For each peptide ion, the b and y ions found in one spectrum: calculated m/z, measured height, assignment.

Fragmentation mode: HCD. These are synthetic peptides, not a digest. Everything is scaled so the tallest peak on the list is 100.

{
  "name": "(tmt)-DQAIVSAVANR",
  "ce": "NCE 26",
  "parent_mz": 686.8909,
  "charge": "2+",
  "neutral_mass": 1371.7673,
  "Mz": [175.119, 345.197, 360.199, 459.267, 473.256, 530.305, 544.293, 617.337, 657.377, 716.405, 756.445, 829.489, 843.477, 900.526, 914.514, 1013.583, 1028.585, 1084.620, 1198.663],
  "abundance": [80, 100, 19, 14, 43, 13, 56, 41, 78, 50, 58, 47, 23, 45, 50, 56, 92, 34, 39],
  "assignment": ["y1", "b1", "y3", "y4", "b2", "y5", "b3", "y6", "b4", "y7", "b5", "y8", "b6", "y9", "b7", "b8", "y10", "b9", "b10"]
}

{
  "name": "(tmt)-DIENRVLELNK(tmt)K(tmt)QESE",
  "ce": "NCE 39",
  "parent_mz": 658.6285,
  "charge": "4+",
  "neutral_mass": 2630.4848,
  "Mz": [148.060, 235.092, 345.197, 429.238, 458.281, 478.772, 492.194, 535.314, 559.326, 587.324, 595.021, 599.835, 603.858, 644.382, 656.377, 660.880, 682.397, 701.367, 713.399, 717.422, 725.411, 763.106, 781.943, 838.485, 849.452, 857.468, 888.019, 1198.663],
  "abundance": [7, 9, 100, 43, 54, 5, 1, 5, 19, 74, 4, 18, 5, 3, 4, 12, 28, 15, 5, 16, 2, 19, 17, 21, 7, 2, 9, 3],
  "assignment": ["y1", "y2", "b1", "b5^2", "b2", "b6^2", "y4", "b7^2", "y10^3", "b3", "b11^3", "b8^2", "y6^2", "y12^3", "b9^2", "y7^2", "y13^3", "b4", "b10^2", "y8^2", "y14^3", "y15^3", "y9^2", "y10^2", "y5", "b5", "y11^2", "b8"]
}

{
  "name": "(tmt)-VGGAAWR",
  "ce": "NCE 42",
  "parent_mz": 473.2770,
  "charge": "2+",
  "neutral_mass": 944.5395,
  "Mz": [175.119, 329.239, 361.198, 386.260, 432.235, 443.282, 514.319, 560.294, 585.356, 617.315],
  "abundance": [100, 15, 6, 10, 4, 23, 74, 2, 46, 23],
  "assignment": ["y1", "b1", "y2", "b2", "y3", "b3", "b4", "y5", "b5", "y6"]
}

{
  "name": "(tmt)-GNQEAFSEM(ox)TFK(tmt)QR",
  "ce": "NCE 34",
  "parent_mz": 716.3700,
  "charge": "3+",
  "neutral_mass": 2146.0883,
  "Mz": [175.119, 287.192, 303.178, 330.721, 401.235, 404.256, 454.779, 528.297, 529.293, 592.818, 636.334, 658.336, 660.435, 709.869, 729.373, 745.387, 807.504, 809.908, 873.938, 876.441, 908.552, 922.966, 930.959, 986.996, 1092.516],
  "abundance": [87, 20, 20, 11, 26, 86, 30, 42, 42, 7, 12, 87, 9, 7, 100, 24, 9, 4, 5, 36, 9, 7, 7, 18, 26],
  "assignment": ["y1", "b1", "y2", "y3^2", "b2", "y4^2", "y5^2", "y6^2", "b3", "y7^2", "y8^2", "b4", "y3", "y9^2", "b5", "y10^2", "y4", "y11^2", "y12^2", "b6", "y5", "b12^2", "y13^2", "b13^2", "b8"]
}

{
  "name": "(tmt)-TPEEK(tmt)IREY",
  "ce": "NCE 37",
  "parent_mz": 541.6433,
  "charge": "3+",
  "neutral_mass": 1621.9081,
  "Mz": [182.081, 331.218, 467.225, 469.287, 522.310, 533.808, 557.313, 578.853, 580.309, 598.330, 646.856, 686.356, 937.567, 1066.609, 1195.652, 1292.705],
  "abundance": [8, 36, 4, 14, 64, 23, 21, 23, 5, 4, 100, 10, 2, 3, 2, 7],
  "assignment": ["y1", "b1", "y3", "y5^2", "b5^2", "y6^2", "b3", "b6^2", "y4", "y7^2", "y8^2", "b4", "y5", "y6", "y7", "y8"]
}

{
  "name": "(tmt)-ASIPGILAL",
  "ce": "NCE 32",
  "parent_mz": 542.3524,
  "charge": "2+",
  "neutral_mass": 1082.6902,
  "Mz": [132.102, 203.139, 301.207, 316.223, 388.239, 501.323, 583.381, 655.398, 768.482, 881.566, 952.603],
  "abundance": [7, 20, 2, 3, 5, 35, 2, 76, 100, 16, 2],
  "assignment": ["y1", "y2", "b1", "y3", "b2", "b3", "y6", "b5", "b6", "b7", "b8"]
}

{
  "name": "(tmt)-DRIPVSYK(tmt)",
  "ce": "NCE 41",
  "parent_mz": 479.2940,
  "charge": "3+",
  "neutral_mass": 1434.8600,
  "Mz": [251.153, 307.695, 345.197, 356.221, 363.223, 376.276, 405.755, 411.750, 449.271, 501.298, 530.803, 539.339, 546.342, 614.382, 626.371, 711.435, 725.440, 810.503, 822.492, 897.536, 935.576, 1060.599],
  "abundance": [77, 2, 21, 10, 2, 54, 4, 2, 8, 18, 4, 38, 13, 3, 100, 2, 19, 4, 33, 5, 7, 3],
  "assignment": ["b2^2", "b3^2", "b1", "b4^2", "y4^2", "y1", "b5^2", "y5^2", "b6^2", "b2", "b7^2", "y2", "y7^2", "b3", "y3", "b4", "y4", "b5", "y5", "b6", "y6", "b7"]
}

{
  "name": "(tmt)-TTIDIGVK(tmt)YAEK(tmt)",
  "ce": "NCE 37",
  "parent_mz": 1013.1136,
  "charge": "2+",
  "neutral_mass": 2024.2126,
  "Mz": [331.218, 376.276, 432.266, 505.318, 545.350, 576.355, 626.887, 643.908, 660.377, 683.429, 725.440, 739.419, 740.942, 773.461, 825.479, 830.482, 848.008, 929.551, 1096.677, 1252.767, 1286.808, 1365.851, 1449.872, 1480.878, 1695.009],
  "abundance": [22, 38, 25, 11, 12, 20, 7, 6, 100, 44, 7, 21, 5, 11, 11, 26, 7, 15, 18, 30, 11, 22, 9, 11, 7],
  "assignment": ["b1", "y1", "b2", "y2", "b3", "y3", "y7^2", "b8^2", "b4", "y8^2", "b9^2", "y4", "y9^2", "b5", "b11^2", "b6", "y11^2", "b7", "y5", "y7", "b8", "y8", "b9", "y9", "y11"]
}

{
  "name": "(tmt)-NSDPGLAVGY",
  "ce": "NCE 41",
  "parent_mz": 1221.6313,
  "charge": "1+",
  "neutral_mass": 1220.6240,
  "Mz": [239.103, 344.213, 431.245, 546.272, 643.325, 700.346, 813.430, 884.468],
  "abundance": [2, 24, 17, 100, 6, 27, 11, 3],
  "assignment": ["y2", "b1", "b2", "b3", "b4", "b5", "b6", "b7"]
}